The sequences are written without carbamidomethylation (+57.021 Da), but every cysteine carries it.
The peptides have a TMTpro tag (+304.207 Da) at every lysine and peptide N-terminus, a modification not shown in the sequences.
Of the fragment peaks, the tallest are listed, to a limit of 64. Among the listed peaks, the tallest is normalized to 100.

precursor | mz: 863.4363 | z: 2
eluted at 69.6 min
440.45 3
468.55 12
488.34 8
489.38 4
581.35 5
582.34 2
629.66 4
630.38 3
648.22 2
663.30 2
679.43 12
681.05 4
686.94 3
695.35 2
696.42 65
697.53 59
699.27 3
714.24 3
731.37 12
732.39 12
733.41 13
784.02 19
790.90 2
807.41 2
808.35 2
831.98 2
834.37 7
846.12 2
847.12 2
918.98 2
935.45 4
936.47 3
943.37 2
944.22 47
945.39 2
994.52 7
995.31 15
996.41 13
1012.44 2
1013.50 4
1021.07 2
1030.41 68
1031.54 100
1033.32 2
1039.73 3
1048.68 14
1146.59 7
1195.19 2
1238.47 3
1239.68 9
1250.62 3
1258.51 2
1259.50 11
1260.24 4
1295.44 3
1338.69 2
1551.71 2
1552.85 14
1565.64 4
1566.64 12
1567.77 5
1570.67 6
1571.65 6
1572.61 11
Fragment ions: y4 = 488.34, y6 +QD = 731.37, y9 +PSD = 1030.41, y11 +LD = 1258.51, b1 +Y = 468.55, b2 +L = 581.35, b3 +D = 696.42, b6 +PSD = 995.31, b8 +QD = 1238.47, b11 +VVD = 1551.71, y6-NH3 = 714.24, y9-H2O = 1012.44, y9-NH3 = 1013.50, b3-NH3 = 679.43, a1 = 440.45
Match: YLDPSDQDVVDR (99%)
Modified residues: only the fixed ones | Formula: C68[13C]7H117N17[15N]2O27 | Calculated mass: 1724.8542 Da | Precursor mass error: +2.2 ppm | Share of listed intensity explained: 32% | Bond coverage: 6 of 11 | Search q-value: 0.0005 | Source protein: Rod outer segment membrane protein 1 (Rom1, P32958) | Organism: Mus musculus | Order taken from the database: P4-D6, Q7-D8, V9-D11

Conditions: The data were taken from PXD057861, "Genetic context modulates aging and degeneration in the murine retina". This one is from Mus musculus. Experimental condition: material: retina; mixed conditions: nine mouse strains at 4, 12 and 18 months, both sexes, plus pooled carrier channel. Digestion protease: trypsin. Instrument and fragmentation method: Orbitrap Eclipse, CID. Expect fragment mass errors of up to 0.5 m/z.